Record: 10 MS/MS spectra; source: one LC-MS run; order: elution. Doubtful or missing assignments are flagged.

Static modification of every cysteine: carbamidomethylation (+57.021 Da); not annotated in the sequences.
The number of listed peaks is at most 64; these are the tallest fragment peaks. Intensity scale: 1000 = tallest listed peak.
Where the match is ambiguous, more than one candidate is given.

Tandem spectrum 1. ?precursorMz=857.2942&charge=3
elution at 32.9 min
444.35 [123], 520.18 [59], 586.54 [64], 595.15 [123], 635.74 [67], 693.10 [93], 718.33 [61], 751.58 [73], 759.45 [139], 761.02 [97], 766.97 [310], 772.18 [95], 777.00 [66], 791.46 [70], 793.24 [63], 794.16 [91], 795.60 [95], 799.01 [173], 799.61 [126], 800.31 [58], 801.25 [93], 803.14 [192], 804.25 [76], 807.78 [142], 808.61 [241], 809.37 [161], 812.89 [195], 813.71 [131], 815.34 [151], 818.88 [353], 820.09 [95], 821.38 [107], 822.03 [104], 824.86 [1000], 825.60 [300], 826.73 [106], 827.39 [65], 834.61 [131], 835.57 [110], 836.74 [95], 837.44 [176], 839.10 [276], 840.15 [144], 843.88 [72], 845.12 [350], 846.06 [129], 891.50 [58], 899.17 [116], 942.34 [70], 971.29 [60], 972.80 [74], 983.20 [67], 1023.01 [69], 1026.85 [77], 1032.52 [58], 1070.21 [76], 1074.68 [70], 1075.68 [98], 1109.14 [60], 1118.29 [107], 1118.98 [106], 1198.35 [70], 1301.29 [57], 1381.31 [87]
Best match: SSCSSCS[+79.9663]QSGSADGGSTN[+0.9840]GCNHER (outside chance, 35%)
Peak identities:
mz,ion
824.86,prec-H3PO4^3
766.97,y22-H3PO4^3
799.61,y22^3
595.15,y11^2
444.35,y7^2
1118.29,y21^2
772.18,y6
1381.31,b13
942.34,y18-H2O^2
793.24,b17-H3PO4^2
971.29,y8-NH3

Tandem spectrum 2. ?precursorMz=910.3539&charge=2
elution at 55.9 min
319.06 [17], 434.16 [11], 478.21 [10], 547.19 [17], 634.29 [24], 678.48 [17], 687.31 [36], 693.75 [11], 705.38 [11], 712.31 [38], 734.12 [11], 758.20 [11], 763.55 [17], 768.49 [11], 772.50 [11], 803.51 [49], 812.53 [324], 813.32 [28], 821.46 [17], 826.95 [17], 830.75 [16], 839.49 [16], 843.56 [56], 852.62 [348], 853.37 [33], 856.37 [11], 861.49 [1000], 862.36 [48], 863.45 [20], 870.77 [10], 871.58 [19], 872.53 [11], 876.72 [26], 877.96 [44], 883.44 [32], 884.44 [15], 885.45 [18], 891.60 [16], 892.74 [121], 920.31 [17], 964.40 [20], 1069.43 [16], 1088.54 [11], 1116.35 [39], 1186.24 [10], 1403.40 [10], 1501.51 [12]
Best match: no peptide assigned

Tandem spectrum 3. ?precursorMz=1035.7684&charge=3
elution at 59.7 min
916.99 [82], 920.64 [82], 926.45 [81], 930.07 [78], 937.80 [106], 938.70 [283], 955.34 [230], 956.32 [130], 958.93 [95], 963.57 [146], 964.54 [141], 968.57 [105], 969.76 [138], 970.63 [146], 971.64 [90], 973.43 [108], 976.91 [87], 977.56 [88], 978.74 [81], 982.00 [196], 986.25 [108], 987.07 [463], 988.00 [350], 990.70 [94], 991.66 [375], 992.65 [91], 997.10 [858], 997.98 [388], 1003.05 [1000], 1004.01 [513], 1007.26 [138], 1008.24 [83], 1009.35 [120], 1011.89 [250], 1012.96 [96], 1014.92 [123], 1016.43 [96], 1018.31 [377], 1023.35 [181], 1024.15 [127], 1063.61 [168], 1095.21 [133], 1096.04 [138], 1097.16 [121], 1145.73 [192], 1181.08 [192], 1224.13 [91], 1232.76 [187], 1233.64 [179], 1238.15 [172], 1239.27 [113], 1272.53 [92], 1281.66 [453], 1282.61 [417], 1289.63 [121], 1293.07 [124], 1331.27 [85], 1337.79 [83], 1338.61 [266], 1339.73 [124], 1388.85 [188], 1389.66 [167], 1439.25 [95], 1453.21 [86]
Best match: AEGATLSNATGAVES[+79.9663]TSQAGDRGSVS[+79.9663]SYDR isolated at M+1 (outside chance, 10%); AEGATLSNATGAVES[+79.9663]TSQAGDRGSVSS[+79.9663]YDR isolated at M+1 (outside chance, 10%); AEGATLSNATGAVESTS[+79.9663]QAGDRGSVS[+79.9663]SYDR isolated at M+1 (outside chance, 10%); AEGATLSNATGAVES[+79.9663]TSQAGDRGS[+79.9663]VSSYDR isolated at M+1 (outside chance, 10%)
The peaks do not settle the modification site.
Peak identities (top candidate):
mz,ion
1003.05,prec-H3PO4^3
1281.66,y24^2
1181.08,y22^2
1145.73,y21^2
1388.85,y26^2
1238.15,y23^2
1095.21,y20^2
973.43,b11
1272.53,b14
916.99,y16^2

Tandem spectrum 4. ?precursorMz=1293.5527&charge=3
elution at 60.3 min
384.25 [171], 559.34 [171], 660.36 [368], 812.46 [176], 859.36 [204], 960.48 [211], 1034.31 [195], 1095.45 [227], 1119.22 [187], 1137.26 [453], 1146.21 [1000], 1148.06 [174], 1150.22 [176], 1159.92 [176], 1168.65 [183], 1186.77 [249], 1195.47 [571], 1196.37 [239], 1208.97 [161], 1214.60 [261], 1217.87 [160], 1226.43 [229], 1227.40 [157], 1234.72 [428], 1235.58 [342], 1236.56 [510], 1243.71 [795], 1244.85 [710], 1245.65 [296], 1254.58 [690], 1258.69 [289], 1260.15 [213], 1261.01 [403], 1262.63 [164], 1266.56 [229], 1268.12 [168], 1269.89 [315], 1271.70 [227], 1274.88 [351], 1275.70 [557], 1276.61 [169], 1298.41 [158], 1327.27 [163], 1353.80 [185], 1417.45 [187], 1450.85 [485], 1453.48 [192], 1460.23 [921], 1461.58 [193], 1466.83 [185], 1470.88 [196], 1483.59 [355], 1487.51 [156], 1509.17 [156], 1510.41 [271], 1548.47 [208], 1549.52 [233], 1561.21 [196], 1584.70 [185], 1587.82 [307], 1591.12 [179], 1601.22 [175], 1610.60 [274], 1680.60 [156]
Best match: SATPATDGSATPATDGSVTPATDGSIT[+79.9663]PATDGS[+79.9663]VTPATDR isolated at M+1 (uncertain, 40%); SATPATDGSATPATDGSVTPATDGSIT[+79.9663]PAT[+79.9663]DGSVTPATDR isolated at M+1 (outside chance, 15%); SATPATDGSATPATDGSVTPATDGSIT[+79.9663]PATDGSVT[+79.9663]PATDR isolated at M+1 (outside chance, 5%)
The peaks do not settle the modification site.
Peak identities (top candidate):
mz,ion
1146.21,y22^2
1195.47,y23^2
1261.01,prec-H3PO4^3
660.36,y6
1587.82,b18
1258.69,y25-H2O^2
1510.41,y30^2
1549.52,y14 13C
1095.45,y21^2
960.48,b11
1548.47,y14
859.36,b10
559.34,y5

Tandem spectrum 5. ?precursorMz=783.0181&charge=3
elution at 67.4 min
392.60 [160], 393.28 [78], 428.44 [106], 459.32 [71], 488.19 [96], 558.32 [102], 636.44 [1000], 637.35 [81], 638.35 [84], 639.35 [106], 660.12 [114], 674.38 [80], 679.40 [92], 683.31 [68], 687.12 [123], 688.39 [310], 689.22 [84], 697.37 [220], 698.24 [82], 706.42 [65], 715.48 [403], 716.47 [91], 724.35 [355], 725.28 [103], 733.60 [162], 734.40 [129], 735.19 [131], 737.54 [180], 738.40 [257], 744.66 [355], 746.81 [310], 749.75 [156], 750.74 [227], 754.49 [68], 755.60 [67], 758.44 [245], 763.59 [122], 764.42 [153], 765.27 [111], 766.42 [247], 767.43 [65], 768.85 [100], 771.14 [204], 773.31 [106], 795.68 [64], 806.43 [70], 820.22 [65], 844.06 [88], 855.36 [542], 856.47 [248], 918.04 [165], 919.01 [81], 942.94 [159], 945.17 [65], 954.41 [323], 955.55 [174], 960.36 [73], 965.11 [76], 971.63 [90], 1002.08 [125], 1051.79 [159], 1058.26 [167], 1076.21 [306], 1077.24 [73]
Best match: GDVM[+15.9949]S[+79.9663]TACGTPGYVAPEVLAQK (favoured, 75%); GDVM[+15.9949]ST[+79.9663]ACGTPGYVAPEVLAQK (outside chance, 20%)
The peaks do not settle the modification site.
Source protein: Calcium/calmodulin-dependent protein kinase type 1D (Camk1d, Q8BW96); Residues: 175-196; Species: Mus musculus
Peak identities (top candidate):
mz,ion
636.44,y12^2
855.36,y8
715.48,y14^2
954.41,y9
746.81,b14^2
688.39,b13-H2O^2
1076.21,b10
856.47,y8 13C
697.37,b13^2
955.55,y9 13C
1058.26,b10-H2O
392.60,y7^2
1051.79,b21-H3PO4^2
687.12,b6
660.12,b7-H3PO4
773.31,b15-H2O^2
558.32,y5
965.11,y18^2
1077.24,b10 13C
459.32,y4
706.42,y14-H2O^2
820.22,b8-H3PO4

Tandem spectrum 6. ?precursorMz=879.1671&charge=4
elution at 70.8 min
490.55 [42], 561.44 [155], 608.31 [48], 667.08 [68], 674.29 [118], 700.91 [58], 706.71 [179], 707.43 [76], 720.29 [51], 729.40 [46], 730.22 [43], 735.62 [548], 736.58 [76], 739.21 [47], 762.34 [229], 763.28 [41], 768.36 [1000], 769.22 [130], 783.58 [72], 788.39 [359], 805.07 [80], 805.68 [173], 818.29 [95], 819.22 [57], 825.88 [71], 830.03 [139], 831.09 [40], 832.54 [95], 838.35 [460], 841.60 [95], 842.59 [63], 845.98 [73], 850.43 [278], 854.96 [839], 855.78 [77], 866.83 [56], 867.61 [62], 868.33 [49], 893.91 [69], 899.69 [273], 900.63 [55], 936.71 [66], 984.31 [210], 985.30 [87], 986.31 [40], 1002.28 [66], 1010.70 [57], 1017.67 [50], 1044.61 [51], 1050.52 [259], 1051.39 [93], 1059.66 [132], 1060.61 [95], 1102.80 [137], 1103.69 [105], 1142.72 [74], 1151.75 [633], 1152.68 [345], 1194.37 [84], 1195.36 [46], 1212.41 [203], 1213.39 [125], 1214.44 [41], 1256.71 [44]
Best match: not identified

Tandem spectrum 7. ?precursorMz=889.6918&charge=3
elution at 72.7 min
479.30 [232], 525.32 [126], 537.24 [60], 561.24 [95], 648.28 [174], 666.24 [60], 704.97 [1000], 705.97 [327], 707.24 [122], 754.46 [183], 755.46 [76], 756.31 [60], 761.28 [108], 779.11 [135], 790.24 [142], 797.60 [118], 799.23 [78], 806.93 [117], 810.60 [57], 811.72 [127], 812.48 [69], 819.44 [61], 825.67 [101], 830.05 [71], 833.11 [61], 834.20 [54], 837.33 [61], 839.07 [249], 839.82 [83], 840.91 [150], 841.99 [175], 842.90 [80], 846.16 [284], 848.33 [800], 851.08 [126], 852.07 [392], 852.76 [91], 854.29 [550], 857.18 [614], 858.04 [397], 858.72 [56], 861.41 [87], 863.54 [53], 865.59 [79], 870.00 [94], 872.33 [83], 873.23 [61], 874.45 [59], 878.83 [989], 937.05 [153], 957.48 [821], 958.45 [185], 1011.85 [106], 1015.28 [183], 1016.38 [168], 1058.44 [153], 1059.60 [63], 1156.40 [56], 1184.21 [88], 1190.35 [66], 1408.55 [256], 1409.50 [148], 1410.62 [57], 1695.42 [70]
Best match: no reliable match

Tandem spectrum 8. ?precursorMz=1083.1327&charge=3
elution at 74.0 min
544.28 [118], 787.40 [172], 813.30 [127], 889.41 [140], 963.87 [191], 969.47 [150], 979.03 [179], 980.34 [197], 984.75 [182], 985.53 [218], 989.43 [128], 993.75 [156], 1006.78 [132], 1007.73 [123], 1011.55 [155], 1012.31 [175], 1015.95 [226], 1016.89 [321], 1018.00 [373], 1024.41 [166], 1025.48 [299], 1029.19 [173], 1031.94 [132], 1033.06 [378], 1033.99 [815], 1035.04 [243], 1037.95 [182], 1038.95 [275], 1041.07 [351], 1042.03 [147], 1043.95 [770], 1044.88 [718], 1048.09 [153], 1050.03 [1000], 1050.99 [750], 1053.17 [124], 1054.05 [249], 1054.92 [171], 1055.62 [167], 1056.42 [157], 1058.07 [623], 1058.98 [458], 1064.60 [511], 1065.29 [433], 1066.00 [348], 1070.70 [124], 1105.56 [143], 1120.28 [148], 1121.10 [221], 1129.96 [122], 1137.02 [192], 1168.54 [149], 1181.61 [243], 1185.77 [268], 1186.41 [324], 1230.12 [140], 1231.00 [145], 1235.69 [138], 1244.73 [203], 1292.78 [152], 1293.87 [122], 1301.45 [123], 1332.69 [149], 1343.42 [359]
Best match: LTESMTNVLEGDS[+79.9663]M[+15.9949]DQDVES[+79.9663]PVAIHQPK isolated at M+1 (probable, 85%)
Elemental formula: C128H210N34O56P2S2; Calculated monoisotopic mass: 3245.3547 Da; Source protein: G protein-activated inward rectifier potassium channel 2 (Kcnj6, P48542); Residues: 6-33; Species: Mus musculus; Residues whose order the peaks leave open: L1-M5, V8-L9, G11-D12, S13-S20, P21-K28
Peak identities:
mz,ion
1050.03,prec-H3PO4^3
1065.29,y18^2
1343.42,y23^2
1015.95,y18-H3PO4^2
1137.02,y20-H3PO4^2
979.03,y16^2
1292.78,y22^2
1168.54,y10-NH3
889.41,y8
1235.69,y21^2
989.43,b9
544.28,b5-H2O or y10-H3PO4^2

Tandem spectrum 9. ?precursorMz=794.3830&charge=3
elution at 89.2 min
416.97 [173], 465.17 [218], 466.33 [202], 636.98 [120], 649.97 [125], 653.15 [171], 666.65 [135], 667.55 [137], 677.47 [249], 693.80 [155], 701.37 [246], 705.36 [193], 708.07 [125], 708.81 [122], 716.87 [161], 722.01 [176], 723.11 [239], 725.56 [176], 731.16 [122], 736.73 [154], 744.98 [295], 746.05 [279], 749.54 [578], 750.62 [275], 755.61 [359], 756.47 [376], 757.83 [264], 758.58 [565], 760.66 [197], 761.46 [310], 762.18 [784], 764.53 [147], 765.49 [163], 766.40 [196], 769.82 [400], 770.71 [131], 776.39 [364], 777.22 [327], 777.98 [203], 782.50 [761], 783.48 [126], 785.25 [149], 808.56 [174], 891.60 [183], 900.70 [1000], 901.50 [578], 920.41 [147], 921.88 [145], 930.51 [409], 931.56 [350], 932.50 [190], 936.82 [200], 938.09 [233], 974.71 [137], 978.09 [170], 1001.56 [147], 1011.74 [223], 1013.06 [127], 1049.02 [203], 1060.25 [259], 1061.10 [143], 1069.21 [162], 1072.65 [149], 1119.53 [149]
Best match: S[+79.9663]APSSAPSTPLSTDAPEFLSIPK isolated at M+1 (outside chance, 20%); SAPS[+79.9663]SAPSTPLSTDAPEFLSIPK isolated at M+1 (outside chance, 15%); SAPSS[+79.9663]APSTPLSTDAPEFLSIPK isolated at M+1 (outside chance, 15%)
The peaks do not settle the modification site.
Peak identities (top candidate):
mz,ion
900.70,y17^2
930.51,y8
761.46,prec-H3PO4^3
757.83,y14^2
808.56,y15^2
653.15,y12^2
1069.21,b21^2
1001.56,y9

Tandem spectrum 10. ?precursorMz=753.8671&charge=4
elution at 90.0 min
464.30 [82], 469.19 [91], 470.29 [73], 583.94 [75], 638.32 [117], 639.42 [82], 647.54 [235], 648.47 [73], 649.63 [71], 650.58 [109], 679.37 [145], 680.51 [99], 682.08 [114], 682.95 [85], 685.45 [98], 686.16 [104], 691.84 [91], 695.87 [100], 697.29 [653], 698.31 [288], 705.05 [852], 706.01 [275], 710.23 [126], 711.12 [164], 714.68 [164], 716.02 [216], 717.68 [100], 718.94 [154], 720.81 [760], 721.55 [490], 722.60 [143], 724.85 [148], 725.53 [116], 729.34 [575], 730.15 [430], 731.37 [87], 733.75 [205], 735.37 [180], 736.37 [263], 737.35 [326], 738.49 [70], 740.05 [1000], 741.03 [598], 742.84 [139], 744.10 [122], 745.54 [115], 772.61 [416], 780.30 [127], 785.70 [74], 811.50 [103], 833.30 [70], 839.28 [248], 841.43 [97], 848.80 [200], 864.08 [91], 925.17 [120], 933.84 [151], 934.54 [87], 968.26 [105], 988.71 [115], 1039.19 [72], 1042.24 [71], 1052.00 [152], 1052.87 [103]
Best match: not identified

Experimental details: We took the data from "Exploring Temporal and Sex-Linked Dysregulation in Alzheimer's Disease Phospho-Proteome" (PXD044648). Taxon: Mus musculus. Recorded for this sample: material: hippocampus; time: 9 months of age; extract: TiO2-enriched phosphopeptides. Proteolysis was carried out with trypsin. Acquired on LTQ Orbitrap Elite with CID. The fragment scans are low resolution (about ±0.5 m/z).